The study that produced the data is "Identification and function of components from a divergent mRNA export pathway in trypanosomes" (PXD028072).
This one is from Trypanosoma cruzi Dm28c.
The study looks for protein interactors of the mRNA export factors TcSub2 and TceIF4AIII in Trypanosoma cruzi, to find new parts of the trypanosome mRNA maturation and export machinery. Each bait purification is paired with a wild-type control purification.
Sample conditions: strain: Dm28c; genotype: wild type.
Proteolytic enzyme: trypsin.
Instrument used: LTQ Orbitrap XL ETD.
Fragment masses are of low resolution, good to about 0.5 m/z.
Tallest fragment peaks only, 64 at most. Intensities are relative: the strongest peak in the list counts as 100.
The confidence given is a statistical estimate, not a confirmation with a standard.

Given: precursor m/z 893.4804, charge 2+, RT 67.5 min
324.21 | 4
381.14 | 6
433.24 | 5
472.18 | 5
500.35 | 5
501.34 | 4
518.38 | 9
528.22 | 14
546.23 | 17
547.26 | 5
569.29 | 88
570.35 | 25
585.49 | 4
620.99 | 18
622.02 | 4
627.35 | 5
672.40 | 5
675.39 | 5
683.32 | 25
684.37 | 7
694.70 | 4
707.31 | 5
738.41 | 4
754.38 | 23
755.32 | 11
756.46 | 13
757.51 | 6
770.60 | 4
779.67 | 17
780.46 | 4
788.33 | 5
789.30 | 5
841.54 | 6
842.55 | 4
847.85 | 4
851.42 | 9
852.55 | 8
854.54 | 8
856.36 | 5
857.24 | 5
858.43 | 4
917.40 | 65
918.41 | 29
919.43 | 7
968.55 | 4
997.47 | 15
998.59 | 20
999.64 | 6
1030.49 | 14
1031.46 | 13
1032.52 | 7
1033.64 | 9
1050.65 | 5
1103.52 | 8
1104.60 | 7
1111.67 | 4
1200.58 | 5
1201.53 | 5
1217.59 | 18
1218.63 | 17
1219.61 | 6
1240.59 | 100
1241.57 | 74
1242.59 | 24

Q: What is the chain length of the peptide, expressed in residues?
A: 16 residues.

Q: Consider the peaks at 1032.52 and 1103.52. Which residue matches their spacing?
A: It works out to 71.00, which fits alanine (A) (residue mass 71.04).

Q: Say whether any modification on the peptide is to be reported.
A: No, none to report.

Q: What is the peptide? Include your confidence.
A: EVLGFPLIYANPPEAR - 99%

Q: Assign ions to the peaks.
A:
- y11, 1240.59
- y5, 569.29
- y11 13C, 1241.57
- y8, 917.40
- y8 13C, 918.41
- y5 13C, 570.35
- y6, 683.32
- y7, 754.38
- b11, 1217.59
- y11²⁺, 620.99
- y14²⁺, 779.67
- b5, 546.23
- y9, 1030.49
- b5-H2O, 528.22
- b7, 756.46
- y7 13C, 755.32
- b8-H2O, 851.42
- b10, 1103.52
- b9, 1032.52
- b10 13C, 1104.60
- y6 13C, 684.37
- b4-H2O, 381.14
- a8, 841.54
- b7 13C, 757.51
- b11-NH3, 1200.58
- y4, 472.18
- b5 13C, 547.26
- b7-H2O, 738.41
- b3-H2O, 324.21

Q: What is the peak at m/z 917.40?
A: The signal at m/z 917.40 is annotated y8: the last 8 residues (YANPPEAR), charge 1+.

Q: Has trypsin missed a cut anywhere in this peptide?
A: Zero missed sites.